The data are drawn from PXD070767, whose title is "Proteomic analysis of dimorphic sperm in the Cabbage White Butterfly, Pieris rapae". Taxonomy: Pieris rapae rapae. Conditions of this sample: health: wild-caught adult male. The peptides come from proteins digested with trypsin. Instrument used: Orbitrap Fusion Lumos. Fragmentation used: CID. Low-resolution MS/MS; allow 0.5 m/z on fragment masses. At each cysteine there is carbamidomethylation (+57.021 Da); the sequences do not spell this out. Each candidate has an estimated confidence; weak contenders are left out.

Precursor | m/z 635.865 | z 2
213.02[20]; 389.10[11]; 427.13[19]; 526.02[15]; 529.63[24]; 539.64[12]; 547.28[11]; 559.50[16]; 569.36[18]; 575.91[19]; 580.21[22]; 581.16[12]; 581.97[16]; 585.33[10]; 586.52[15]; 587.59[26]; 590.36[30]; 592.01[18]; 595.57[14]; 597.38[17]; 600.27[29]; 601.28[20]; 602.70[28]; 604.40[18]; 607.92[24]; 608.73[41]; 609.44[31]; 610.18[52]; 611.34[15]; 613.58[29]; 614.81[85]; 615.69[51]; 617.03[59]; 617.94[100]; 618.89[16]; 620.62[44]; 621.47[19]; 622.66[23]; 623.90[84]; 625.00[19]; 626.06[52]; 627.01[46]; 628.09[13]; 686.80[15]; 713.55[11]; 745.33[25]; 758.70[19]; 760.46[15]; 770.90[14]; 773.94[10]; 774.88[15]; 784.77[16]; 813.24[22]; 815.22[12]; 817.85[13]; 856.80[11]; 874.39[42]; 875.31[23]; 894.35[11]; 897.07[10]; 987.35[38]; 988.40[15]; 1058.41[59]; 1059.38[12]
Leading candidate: VLALENEILEK
Chance of being right: 0.99
Modifications: none; Bond coverage: 6 of 10; Observed mass: 1269.715 Da; Stretches of unproven order: N6-I8, L9-K11
Assigned peaks:
213.02,b2
389.10,y3
586.52,y10++
745.33,y6
874.39,y7
875.31,y7 iso1
987.35,y8
988.40,y8 iso1
1058.41,y9
1059.38,y9 iso1